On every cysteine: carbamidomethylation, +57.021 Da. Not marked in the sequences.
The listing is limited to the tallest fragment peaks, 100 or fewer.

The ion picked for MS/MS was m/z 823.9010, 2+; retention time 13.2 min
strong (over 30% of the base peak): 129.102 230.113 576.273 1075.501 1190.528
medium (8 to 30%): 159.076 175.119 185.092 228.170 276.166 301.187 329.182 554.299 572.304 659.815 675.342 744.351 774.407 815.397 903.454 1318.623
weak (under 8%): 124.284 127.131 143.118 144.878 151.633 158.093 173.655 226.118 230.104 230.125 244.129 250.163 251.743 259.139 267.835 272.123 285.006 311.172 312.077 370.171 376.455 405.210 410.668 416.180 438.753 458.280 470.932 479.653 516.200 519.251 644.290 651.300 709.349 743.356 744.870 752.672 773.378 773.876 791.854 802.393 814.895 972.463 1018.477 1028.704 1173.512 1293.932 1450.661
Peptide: TGAVKDGDEVVGNETR
Certainty: 0.99
Formula: C66H111N21O28
Calculated mass: 1645.7907 Da
Intensity explained: 80%
Backbone bonds with an ion: 15 of 15
Species: Aliivibrio salmonicida
Order not shown by the fragments: none
Peak labels: 158.093 y1-NH3 | 159.076 b2 | 175.119 y1 | 228.170 internal-VK | 230.113 b3 | 244.129 internal-KD | 259.139 y2-NH3 | 276.166 y2 | 301.187 a4 | 311.172 b4-H2O | 329.182 b4 | 405.210 y3 | 416.180 internal-KDGD | 519.251 y4 | 572.304 b6 | 576.273 y5 | 651.300 y12-NH3++ | 659.815 y12++ | 675.342 y6 | 709.349 y13++ | 744.351 b8 | 744.870 y14++ | 773.378 y15++ | 773.876 y15++ 13C | 774.407 y7 | 814.895 parent-H2O++ | 903.454 y8 | 972.463 b10 | 1018.477 y9 | 1075.501 y10 | 1173.512 y11-NH3 | 1190.528 y11 | 1318.623 y12

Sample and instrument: Sample: Aliivibrio salmonicida LFI1238. The sample: strain: LFI1238; medium: minimal medium with 1% beta-chitin as sole carbon source; time: mid-exponential phase. The digest was prepared with trypsin. Acquisition: HCD on Q Exactive.